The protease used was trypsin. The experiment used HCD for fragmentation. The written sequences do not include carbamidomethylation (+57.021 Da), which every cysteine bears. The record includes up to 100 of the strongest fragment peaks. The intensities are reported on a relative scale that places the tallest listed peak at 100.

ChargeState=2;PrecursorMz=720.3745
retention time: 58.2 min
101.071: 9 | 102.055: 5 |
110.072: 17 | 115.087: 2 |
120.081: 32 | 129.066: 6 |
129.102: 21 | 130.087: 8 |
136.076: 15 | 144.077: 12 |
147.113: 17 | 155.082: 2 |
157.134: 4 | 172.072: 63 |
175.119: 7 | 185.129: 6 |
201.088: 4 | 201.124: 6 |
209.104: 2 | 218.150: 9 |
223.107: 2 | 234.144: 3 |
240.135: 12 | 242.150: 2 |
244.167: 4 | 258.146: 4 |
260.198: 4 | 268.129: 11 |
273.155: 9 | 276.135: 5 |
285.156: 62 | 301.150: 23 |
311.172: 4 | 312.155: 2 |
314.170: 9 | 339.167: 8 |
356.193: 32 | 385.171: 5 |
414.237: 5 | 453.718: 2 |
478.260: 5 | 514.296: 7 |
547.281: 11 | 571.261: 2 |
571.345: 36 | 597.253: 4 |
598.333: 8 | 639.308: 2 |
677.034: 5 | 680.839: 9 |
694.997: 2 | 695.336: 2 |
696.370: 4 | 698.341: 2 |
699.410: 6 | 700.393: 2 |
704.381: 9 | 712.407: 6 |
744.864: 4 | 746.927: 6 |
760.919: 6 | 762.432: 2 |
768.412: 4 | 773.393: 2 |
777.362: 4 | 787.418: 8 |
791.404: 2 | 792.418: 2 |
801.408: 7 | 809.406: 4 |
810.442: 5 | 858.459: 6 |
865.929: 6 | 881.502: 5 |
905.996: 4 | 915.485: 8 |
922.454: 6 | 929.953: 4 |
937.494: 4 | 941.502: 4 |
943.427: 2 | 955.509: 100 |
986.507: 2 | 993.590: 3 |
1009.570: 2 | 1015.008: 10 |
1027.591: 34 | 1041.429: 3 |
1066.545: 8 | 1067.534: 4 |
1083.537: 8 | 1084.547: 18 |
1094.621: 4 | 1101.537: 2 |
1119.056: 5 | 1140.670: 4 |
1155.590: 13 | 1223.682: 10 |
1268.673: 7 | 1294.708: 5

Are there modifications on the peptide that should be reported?
Yes, specifically carbamylation on the N-terminus.

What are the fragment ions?
101.071 = imm Q, 102.055 = imm E, 129.102 = y1-18, 130.087 = y1-17, 144.077 = a1, 147.113 = y1, 157.134 = internal LA-28, 172.072 = b1, 185.129 = internal LA, 201.088 = internal AE, 260.198 = y2, 268.129 = b2-17, 285.156 = b2, 312.155 = internal PDV, 314.170 = internal LAE, 339.167 = b3-17, 356.193 = b3, 385.171 = internal EPAS, 478.260 = y9(2+), 571.345 = y5, 597.253 = internal PASEPD, 700.393 = y6, 787.418 = y7, 858.459 = y8, 937.494 = y9-18, 955.509 = y9, 1066.545 = y10-18, 1067.534 = y10-17, 1084.547 = y10, 1155.590 = y11, 1268.673 = y12

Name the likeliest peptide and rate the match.
(+43.01)-QLAEPASEPDVLK
Probability correct: 0.99

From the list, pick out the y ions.
y1, y2, y5, y6, y7, y8, y9, y10, y11 and y12.

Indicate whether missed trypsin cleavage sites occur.
It has none.

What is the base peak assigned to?
m/z 955.509, ion y9, the last 9 residues (PASEPDVLK), charge 1+.

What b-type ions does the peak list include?
b1, b2 and b3.